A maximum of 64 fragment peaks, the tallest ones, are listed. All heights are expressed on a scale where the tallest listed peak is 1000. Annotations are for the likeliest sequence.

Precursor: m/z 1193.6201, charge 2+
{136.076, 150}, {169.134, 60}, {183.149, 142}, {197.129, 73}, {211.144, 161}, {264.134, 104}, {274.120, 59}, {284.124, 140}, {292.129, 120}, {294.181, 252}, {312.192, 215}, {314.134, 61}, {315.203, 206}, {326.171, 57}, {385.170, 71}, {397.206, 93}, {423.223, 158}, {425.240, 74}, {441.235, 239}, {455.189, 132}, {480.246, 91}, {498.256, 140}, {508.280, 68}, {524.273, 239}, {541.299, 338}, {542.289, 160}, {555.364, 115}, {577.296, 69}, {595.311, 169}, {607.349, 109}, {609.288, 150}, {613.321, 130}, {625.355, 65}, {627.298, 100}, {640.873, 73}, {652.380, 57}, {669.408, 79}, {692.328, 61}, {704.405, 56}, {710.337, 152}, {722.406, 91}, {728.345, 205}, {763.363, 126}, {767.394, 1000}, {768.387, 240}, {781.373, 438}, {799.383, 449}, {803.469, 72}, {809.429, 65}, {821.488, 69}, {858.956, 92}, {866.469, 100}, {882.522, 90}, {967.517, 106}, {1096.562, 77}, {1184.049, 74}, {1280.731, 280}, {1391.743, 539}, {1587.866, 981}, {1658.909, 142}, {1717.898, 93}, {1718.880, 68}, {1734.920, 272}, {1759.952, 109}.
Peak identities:
315.203,y3 +PAK
541.299,y5 +PE
767.394,y7 +PE
866.469,y8 +V
967.517,y9 +T
1096.562,y10 +E
1391.743,y13 +PVV
1587.866,y15 +PV
1658.909,y16 +A
1759.952,y17 +T
284.124,b3 +ADP
397.206,b4 +L
498.256,b5 +T
627.298,b6 +E
728.345,b7 +T
799.383,b8 +A
524.273,y5-17
480.246,b5-18
609.288,b6-18
710.337,b7-18
781.373,b8-18
169.134,int(PV-28)
183.149,int(PL-28)
197.129,int(PV)
211.144,int(PL)
294.181,int(PVP)
312.192,int(PLT)
326.171,int(DPL)
423.223,int(VPEP)
425.240,int(PVVE)
441.235,int(PLTE)
613.321,int(PLTETA)
625.355,int(PVVETV)
Best candidate: ADPLTETAPVPVVETVPEPEPAK (0.99)
Theoretical neutral mass: 2385.2315 Da; Error: -2.5 ppm; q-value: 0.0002; Observed mass: 2385.226 Da

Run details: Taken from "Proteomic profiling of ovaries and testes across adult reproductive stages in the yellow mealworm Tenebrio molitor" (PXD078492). The sample was prepared from Tenebrio molitor. Sample details: material: ovary; time: 1 days post-eclosion. Peptides were produced with trypsin as the protease. Tandem mass spectra were obtained on Q Exactive HF by means of HCD fragmentation.